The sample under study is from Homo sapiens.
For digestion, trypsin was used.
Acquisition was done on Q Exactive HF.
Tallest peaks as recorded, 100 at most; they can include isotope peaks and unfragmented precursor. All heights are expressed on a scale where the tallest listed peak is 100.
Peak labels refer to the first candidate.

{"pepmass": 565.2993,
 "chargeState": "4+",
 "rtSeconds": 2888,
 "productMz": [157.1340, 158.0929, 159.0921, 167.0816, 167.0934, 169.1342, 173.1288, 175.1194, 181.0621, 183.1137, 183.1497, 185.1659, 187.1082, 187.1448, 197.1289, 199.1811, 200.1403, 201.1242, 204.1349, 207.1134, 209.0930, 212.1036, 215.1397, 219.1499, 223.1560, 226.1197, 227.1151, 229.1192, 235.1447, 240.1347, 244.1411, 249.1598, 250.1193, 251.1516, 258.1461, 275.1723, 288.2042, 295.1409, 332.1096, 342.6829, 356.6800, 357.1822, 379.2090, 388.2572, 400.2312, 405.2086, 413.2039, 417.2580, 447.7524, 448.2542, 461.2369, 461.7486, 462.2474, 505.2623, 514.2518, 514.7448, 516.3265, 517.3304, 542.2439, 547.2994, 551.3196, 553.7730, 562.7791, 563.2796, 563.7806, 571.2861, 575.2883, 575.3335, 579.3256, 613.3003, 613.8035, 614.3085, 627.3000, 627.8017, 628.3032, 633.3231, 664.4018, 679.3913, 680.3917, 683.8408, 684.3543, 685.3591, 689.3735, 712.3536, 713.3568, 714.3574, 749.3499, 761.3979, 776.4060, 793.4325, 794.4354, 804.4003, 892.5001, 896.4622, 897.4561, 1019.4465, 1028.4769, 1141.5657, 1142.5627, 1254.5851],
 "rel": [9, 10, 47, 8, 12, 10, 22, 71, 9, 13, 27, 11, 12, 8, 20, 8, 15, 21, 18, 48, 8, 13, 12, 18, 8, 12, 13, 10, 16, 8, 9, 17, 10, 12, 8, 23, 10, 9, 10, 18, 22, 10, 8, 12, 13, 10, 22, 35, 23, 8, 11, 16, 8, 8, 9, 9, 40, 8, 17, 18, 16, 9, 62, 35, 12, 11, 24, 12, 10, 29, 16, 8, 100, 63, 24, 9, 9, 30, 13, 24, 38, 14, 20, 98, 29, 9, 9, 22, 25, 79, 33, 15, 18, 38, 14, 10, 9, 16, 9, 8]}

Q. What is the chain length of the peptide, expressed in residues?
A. Length: 19 residues.

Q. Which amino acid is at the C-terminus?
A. R, that is, arginine.

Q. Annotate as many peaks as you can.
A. 175.1194 -> y1, 417.2580 -> y3, 516.3265 -> y4, 679.3913 -> y5, 793.4325 -> y6, 892.5001 -> y7, 244.1411 -> b2, 712.3536 -> b6, 356.6800 -> b6^2+, 405.2086 -> b7^2+, 461.7486 -> b8^2+, 505.2623 -> b9^2+, 562.7791 -> b10^2+, 627.3000 -> b11^2+, 683.8408 -> b12^2+, 158.0929 -> y1-NH3, 400.2312 -> y3-NH3, 776.4060 -> y6-NH3, 227.1151 -> b2-NH3, 553.7730 -> b10-H2O^2+, 684.3543 -> a6, 173.1288 -> int(LS-CO), 183.1137 -> int(LS-H2O), 201.1242 -> int(LS), 332.1096 -> int(SDE), 413.2039 -> int(PLSD), 542.2439 -> int(PLSDE), 357.1822 -> b6^2+ iso1, 462.2474 -> b8^2+ iso1, 517.3304 -> y4 iso1, 563.2796 -> b10^2+ iso1, 563.7806 -> b10^2+ iso2, 627.8017 -> b11^2+ iso1, 628.3032 -> b11^2+ iso2, 680.3917 -> y5 iso1, 685.3591 -> a6 iso1, 713.3568 -> b6 iso1, 714.3574 -> b6 iso2, 794.4354 -> y6 iso1

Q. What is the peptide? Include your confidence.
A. SRPSFHPLSDELVNYVNKR (confident)

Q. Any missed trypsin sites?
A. The peptide has 1, after K18.